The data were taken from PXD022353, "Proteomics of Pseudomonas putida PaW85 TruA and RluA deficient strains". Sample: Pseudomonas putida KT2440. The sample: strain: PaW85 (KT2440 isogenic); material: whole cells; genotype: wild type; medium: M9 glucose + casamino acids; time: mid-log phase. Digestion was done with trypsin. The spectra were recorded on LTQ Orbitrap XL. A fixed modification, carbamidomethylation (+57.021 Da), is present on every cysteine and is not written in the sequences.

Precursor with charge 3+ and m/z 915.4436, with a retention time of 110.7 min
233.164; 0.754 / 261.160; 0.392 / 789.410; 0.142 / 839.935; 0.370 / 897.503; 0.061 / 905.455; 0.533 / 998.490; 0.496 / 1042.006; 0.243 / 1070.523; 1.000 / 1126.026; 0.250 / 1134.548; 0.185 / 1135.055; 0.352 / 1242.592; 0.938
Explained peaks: y16^2+ 789.410 | y17^2+ 839.935 | y18^2+ 905.455 | y19^2+ 998.490 | y20^2+ 1042.006 | y21^2+ 1070.523 | y22^2+ 1134.548 | y24^2+ 1242.592 | b2 261.160 | y22-17^2+ 1126.026 | a2 233.164 | y22^2+ M+1 1135.055
First choice: IFSEQGSWMTGADVEGGNKGHRPGVK (prob. 90%)
Modifications: none
Share of listed intensity explained: 99%
Organism: Pseudomonas putida
Observed mass: 2743.309 Da
Residues the ladder does not order: I1-F2, S3-E4, G11-K26